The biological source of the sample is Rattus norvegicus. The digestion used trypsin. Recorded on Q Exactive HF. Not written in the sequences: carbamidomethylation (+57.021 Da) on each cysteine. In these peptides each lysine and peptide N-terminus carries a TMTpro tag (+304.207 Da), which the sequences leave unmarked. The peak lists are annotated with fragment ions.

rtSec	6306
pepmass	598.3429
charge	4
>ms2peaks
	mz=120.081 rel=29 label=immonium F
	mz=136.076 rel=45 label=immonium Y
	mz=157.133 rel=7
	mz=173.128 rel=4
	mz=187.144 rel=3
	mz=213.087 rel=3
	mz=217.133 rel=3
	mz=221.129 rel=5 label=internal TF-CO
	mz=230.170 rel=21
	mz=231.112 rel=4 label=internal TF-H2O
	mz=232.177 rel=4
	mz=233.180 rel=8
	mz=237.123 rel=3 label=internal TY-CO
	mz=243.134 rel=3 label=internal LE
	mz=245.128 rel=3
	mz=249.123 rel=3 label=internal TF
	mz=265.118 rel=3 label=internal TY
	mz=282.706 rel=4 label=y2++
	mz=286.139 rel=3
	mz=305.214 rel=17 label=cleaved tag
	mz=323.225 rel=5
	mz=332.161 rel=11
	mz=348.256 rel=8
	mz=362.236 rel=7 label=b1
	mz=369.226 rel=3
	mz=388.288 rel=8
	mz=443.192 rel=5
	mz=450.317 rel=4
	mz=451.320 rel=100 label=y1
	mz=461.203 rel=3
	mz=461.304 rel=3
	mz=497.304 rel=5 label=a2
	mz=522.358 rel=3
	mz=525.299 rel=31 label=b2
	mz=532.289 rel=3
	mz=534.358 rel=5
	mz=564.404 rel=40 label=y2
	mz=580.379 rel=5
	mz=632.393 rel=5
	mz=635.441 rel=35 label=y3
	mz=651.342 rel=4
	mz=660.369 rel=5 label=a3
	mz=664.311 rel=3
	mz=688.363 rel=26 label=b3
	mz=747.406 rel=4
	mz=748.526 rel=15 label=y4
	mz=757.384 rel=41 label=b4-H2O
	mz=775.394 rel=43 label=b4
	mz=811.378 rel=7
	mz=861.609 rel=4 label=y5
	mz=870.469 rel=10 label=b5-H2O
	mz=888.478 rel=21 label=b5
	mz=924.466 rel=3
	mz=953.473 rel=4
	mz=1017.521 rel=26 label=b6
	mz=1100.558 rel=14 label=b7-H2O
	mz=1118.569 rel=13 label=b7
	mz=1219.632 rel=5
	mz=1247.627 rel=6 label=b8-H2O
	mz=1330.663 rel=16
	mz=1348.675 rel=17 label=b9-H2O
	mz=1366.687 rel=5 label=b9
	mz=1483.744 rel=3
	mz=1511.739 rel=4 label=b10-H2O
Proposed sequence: GYYSLETFTYLLALK
Match confidence: 0.99
Mods: only the fixed ones; Molecular formula: C103[13C]14H178N18[15N]4O30; Error: -0.2 ppm; Bonds covered: 13 of 14; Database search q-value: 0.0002; Source protein: Serine/threonine-protein phosphatase 6 catalytic subunit (Ppp6c, Q64620); Protein positions: 86-100; Organism: Rattus norvegicus; Order taken from the database: F8-T9